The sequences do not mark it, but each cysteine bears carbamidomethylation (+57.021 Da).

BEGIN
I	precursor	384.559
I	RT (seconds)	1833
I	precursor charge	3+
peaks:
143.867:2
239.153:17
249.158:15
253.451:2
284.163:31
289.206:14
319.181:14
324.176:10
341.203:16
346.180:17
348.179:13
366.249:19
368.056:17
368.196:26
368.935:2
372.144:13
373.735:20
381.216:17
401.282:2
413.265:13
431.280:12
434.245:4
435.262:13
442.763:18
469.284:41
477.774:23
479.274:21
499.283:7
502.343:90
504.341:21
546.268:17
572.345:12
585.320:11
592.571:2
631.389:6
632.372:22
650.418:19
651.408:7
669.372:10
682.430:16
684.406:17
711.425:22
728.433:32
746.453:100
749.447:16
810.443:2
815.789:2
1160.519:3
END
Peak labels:
- y3, 401.282
- y4, 502.343
- y6, 746.453
- y6++, 373.735
- y5-H2O, 631.389
- y5-NH3, 632.372
- y6-H2O, 728.433
- int PFTLL, 572.345
Peptide: YNKPFTLLR (fair)

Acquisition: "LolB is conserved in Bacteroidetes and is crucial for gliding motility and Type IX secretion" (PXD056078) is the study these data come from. The specimen is from Flavobacterium johnsoniae. Proteins were subjected to digestion with trypsin. For these measurements the instrument was timsTOF Pro.